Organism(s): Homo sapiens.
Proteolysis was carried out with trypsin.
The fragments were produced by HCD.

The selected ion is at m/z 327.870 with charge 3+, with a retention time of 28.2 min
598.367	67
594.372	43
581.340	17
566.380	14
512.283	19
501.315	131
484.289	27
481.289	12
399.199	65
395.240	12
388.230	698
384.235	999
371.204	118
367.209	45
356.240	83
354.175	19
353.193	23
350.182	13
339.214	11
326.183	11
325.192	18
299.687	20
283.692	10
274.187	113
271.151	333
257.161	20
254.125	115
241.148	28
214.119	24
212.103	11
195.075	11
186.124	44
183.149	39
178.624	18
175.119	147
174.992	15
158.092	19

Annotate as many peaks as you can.
384.235 b3, 388.230 y3, 271.151 b2, 175.119 y1, 501.315 y4, 371.204 y3-NH3, 254.125 b2-NH3, 274.187 y2, 356.240 a3, 598.367 y5, 367.209 b3-NH3, 186.124 internal NV-CO, 594.372 b5, 241.148 b4++, 484.289 y4-NH3, 214.119 internal NV, 299.687 y5++, 257.161 y2-NH3, 158.092 y1-NH3, 581.340 y5-NH3, 566.380 a5, 481.289 b4, 395.240 b7-H2O++

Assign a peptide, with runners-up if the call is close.
NRIPLNVR
Match probability: 99%
Lower-ranked matches: none in contention

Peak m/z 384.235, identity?
The ion observed at m/z 384.235 is b3. It represents the first 3 residues (NRI), charge 1+.

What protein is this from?
Thyrotropin-releasing hormone-degrading ectoenzyme (TRHDE, Q9UKU6), residues 891 to 898.

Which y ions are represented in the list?
y1, y2, y3, y4 and y5.